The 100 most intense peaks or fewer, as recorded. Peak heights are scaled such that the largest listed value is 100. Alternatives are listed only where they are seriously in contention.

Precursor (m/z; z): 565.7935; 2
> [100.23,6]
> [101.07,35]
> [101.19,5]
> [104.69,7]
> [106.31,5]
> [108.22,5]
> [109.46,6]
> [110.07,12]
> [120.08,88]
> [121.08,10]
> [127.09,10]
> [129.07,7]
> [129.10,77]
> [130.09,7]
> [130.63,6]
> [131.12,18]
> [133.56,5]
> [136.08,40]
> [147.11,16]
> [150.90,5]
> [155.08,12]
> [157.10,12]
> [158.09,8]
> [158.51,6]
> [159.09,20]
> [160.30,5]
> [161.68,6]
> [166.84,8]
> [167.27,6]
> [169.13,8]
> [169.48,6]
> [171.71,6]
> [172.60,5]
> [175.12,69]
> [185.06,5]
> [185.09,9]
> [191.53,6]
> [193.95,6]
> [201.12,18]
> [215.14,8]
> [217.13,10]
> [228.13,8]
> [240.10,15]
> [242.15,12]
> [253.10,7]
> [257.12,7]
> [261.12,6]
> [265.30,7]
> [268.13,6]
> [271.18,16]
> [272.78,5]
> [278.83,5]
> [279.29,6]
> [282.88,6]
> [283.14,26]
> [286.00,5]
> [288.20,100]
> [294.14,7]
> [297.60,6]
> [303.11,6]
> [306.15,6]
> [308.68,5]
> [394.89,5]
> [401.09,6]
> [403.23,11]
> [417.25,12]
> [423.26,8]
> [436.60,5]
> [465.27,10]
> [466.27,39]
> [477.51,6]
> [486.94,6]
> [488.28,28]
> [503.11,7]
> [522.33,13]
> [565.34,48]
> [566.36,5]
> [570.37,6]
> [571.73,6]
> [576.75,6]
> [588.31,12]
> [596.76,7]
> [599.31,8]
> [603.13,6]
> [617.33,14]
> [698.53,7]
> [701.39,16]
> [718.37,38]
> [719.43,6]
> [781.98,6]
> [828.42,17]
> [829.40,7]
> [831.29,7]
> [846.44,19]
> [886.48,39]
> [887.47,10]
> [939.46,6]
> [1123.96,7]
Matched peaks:
  101.07 imm(Q)
  129.10 a1
  157.10 b1
  158.09 y1-NH3
  175.12 y1
  268.13 b2-NH3
  271.18 y2-NH3
  288.20 y2
  417.25 y3
  488.28 y4
  599.31 y5-H2O
  617.33 y5
  718.37 y6
  828.42 y7-H2O
  829.40 y7-NH3
  846.44 y7
Hits:
  [+43.0058]-LQQTEAELR (prob. 99%)
Theoretical neutral mass: 1129.5728 Da; Protein match: Valine--tRNA ligase (VARS1, P26640); Position in protein: 1243-1251; Organism: Homo sapiens

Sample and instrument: The sample material stems from Homo sapiens. Conditions of this sample: clinical group: histologically normal; time: adult; material: monocytes; extract: basic reversed-phase peptide fractionation; method: basic reversed-phase fractionation, LTQ Orbitrap Velos; fraction: 10. Proteolysis: trypsin. Note that fragmentation was by HCD.